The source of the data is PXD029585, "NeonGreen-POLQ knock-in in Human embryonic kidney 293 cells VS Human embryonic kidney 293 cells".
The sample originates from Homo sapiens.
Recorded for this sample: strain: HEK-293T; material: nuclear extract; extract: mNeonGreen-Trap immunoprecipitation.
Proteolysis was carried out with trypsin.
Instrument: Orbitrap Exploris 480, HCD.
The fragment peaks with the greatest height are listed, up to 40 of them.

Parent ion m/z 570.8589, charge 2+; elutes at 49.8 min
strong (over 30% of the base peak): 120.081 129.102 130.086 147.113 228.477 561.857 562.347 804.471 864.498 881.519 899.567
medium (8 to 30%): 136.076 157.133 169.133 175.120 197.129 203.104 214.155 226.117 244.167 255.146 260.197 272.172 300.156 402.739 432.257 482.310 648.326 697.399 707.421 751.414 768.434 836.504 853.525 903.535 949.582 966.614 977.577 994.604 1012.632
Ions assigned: 129.102 (y1-H2O); 130.086 (y1-NH3); 147.113 (y1); 881.519 (b8); 899.567 (y8); 562.347 (precursor-NH3^2); 561.857 (precursor-H2O^2); 864.498 (b8-NH3); 260.197 (y2); 994.604 (b9); 214.155 (a2); 966.614 (a9); 853.525 (a8); 751.414 (b7-NH3); 300.156 (internal DAL); 768.434 (b7); 432.257 (b8-H2O^2); 977.577 (b9-NH3); 697.399 (b6)
Proposed sequence: QLALRDALLK (firm)
Molecular formula: C51H93N15O14
Error: +0.5 ppm
Matched intensity: 64%
Bond coverage: 5 of 9
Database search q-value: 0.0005
Observed mass: 1139.703 Da
Probable co-eluting peptide: TTTGPPHLVPPQPLPR (3+), giving 175.120 (y1); 203.104 (b2); 272.172 (y2); 482.310 (y4); 707.421 (y6); 804.471 (y7); 903.535 (y8)